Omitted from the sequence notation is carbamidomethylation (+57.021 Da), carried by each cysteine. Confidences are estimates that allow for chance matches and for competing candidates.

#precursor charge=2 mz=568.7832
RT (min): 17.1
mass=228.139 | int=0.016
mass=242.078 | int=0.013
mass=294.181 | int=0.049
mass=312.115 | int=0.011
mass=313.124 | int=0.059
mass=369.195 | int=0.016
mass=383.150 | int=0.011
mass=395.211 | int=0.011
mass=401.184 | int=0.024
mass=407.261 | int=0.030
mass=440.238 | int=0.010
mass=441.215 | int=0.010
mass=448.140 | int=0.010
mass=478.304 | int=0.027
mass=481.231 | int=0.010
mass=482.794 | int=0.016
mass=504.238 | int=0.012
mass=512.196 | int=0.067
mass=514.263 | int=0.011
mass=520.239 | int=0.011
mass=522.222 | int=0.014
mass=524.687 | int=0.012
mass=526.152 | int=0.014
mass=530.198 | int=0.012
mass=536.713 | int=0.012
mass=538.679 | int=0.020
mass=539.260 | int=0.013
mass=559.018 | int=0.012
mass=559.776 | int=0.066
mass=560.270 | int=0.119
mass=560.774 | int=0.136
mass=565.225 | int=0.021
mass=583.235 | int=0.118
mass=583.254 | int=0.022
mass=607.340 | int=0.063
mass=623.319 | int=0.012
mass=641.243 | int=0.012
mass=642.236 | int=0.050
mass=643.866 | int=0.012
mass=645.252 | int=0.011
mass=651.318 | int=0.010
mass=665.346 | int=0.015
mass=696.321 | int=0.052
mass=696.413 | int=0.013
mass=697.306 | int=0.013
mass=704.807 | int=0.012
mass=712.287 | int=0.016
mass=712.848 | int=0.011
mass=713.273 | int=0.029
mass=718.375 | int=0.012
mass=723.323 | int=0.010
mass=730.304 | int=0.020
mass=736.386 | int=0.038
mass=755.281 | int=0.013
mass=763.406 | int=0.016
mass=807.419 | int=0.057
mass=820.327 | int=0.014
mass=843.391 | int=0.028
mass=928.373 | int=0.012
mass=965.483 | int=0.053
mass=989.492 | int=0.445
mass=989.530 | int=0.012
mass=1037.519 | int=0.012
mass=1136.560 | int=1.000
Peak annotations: 294.181 = y2 +FK, 407.261 = y3 +L, 478.304 = y4 +A, 607.340 = y5 +E, 736.386 = y6 +E, 807.419 = y7 +A, 989.492 = y9 +Q(-17.03)A, 401.184 = b4, 730.304 = b7 +EEA, 843.391 = b8 +L, 718.375 = y6-H2O, 395.211 = y7-H2O++, 242.078 = b2-NH3, 313.124 = b3-NH3, 642.236 = b6-NH3, 712.287 = b7-H2O, 713.273 = b7-NH3, 559.776 = precursor-H2O++, 560.270 = precursor-NH3++, 1136.560 = precursor, 560.774 = precursor-NH3++ iso1
Putative peptide: FQ(-17.03)AAEEALFK
P(correct): 70%
Alternatives: other - 30%
Precursor neutral mass: 1135.552 Da

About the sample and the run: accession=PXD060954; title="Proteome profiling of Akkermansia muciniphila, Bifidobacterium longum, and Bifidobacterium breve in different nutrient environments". The biological source of the sample is Akkermansia muciniphila ATCC BAA-835. Recorded for this sample: strain: ATCC BAA-835; treatment: monoculture; medium: BHI base medium; material: cell pellet; time: 24 h. Peptides were produced with trypsin as the protease. Acquisition instrument: timsTOF Pro.